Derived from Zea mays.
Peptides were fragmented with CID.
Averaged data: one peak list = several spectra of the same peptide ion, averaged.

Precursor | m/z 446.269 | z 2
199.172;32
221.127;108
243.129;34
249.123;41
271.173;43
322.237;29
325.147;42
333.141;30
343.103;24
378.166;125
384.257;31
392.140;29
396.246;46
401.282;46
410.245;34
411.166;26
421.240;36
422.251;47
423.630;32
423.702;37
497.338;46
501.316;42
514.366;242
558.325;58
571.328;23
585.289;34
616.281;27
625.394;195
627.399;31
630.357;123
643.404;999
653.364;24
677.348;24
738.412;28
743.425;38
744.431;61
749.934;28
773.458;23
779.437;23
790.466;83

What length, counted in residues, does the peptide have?
The peptide has 7 residues.

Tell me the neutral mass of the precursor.
In daltons, 890.523, from (m/z − 1.00728) × 2.

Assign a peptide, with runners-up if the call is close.
TFEILLR
Certainty: 98%
Lower-ranked matches: none

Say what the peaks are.
221.13	a2
243.13	int. EI
249.12	b2
271.17	y2-NH3
378.17	b3
384.26	y3-NH3
401.28	y3
497.34	y4-NH3
514.37	y4
625.39	y5-H2O
643.40	y5
773.46	y6-NH3
790.47	y6

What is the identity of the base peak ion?
mz=643.404; ion=y5; description=the last 5 residues (EILLR), charge 1+